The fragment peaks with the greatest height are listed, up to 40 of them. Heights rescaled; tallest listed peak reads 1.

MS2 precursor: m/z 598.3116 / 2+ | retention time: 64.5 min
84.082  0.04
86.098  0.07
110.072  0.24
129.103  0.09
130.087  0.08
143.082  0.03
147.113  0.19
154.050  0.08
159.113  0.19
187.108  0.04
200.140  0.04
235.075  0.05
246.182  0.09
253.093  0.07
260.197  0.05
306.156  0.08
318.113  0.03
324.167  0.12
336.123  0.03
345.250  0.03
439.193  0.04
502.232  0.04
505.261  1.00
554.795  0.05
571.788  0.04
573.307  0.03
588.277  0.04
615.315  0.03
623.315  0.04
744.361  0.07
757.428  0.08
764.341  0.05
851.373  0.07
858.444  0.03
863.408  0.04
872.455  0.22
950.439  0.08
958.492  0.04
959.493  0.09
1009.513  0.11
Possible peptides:
* SVHDALC(+125.05)VVK	high
Mods: N-ethylmaleimide on C7 | Chemical formula: C52H86N14O16S | Calculated monoisotopic mass: 1194.6067 Da | Matched intensity: 79% | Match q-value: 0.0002 | Taxon: Drosophila melanogaster | Order not fixed by the main ion series: A5-L6
Ions assigned: 84.082 [immonium K-NH3], 86.098 [immonium L/I], 110.072 [immonium H], 129.103 [y1-H2O], 130.087 [y1-NH3], 147.113 [y1], 159.113 [a2], 187.108 [b2], 246.182 [y2], 253.093 [internal-HD], 306.156 [b3-H2O], 324.167 [b3], 345.250 [y3], 439.193 [b4], 505.261 [y8++], 554.795 [y9++], 573.307 [y4], 623.315 [b6], 757.428 [y6], 851.373 [b7], 872.455 [y7], 950.439 [b8], 1009.513 [y8]

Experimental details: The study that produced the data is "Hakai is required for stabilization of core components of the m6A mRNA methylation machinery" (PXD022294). The sample was sourced from Drosophila melanogaster. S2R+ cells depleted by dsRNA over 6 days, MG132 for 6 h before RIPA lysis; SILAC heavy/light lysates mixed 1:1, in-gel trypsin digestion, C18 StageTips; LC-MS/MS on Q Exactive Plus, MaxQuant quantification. enzyme=trypsin. Instrument = Q Exactive Plus; fragmentation = HCD.